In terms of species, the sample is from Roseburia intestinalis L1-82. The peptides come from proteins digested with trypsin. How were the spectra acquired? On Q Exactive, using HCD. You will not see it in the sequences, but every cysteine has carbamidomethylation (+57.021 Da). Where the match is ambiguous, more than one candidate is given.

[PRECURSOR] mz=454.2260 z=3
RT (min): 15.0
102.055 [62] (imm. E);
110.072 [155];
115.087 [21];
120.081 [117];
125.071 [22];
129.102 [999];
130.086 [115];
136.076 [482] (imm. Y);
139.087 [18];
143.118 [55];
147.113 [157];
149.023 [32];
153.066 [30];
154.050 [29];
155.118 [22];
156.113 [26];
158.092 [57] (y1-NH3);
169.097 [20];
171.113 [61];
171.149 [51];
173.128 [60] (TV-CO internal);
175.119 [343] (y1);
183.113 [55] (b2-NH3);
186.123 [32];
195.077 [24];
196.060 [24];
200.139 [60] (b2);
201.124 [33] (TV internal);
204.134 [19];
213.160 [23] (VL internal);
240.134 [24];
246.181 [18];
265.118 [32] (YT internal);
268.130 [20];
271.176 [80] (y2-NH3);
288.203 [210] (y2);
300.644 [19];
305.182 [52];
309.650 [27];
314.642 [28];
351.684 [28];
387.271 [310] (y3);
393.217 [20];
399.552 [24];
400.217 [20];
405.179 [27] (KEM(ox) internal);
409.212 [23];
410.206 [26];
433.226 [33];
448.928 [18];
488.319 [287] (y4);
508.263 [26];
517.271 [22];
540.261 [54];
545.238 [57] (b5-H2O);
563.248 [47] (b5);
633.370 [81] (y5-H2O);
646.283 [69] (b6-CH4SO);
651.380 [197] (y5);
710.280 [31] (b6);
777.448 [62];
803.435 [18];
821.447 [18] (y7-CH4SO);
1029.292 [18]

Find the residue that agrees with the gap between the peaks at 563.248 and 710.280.
That is a gap of 147.032, so it matches methionine (M) with oxidation (residue mass 147.035).

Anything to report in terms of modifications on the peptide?
Yes, it has oxidation on M4 and oxidation on M6.

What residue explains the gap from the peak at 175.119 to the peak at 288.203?
The spacing of 113.084 matches leucine or isoleucine (L/I), whose residue mass is 113.084.

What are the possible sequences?
  AKEM(ox)SM(ox)YTVLR	firm